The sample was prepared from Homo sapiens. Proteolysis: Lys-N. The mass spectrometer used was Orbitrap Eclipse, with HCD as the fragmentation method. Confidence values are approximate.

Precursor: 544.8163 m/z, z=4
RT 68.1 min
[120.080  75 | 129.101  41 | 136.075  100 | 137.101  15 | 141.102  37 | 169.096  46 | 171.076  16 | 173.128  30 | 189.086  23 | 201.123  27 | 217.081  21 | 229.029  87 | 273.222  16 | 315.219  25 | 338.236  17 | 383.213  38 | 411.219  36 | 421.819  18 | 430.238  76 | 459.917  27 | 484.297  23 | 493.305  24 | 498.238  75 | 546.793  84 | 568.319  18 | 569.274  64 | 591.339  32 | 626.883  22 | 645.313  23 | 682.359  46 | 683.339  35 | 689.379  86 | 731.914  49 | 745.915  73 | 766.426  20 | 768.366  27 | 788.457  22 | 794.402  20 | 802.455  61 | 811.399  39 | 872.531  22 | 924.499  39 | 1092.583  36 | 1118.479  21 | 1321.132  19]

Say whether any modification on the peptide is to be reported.
Yes. Modification entry: deamidation on N17.

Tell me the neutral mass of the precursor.
It comes to 2175.236 Da, via (m/z − 1.00728) × 4.

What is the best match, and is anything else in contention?
KKISSIQSIVPALEIAN(deam)AHR (prob. 0.99)

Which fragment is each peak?
546.793 is y10^2+; 498.238 is y4; 569.274 is y5; 682.359 is y6; 129.101 is b2^2+; 924.499 is y8; 811.399 is y7; 383.213 is y3; 1092.583 is y10; 411.219 is int(PALE); 493.305 is b9^2+; 484.297 is b9-H2O^2+; 626.883 is b12^2+; 872.531 is b8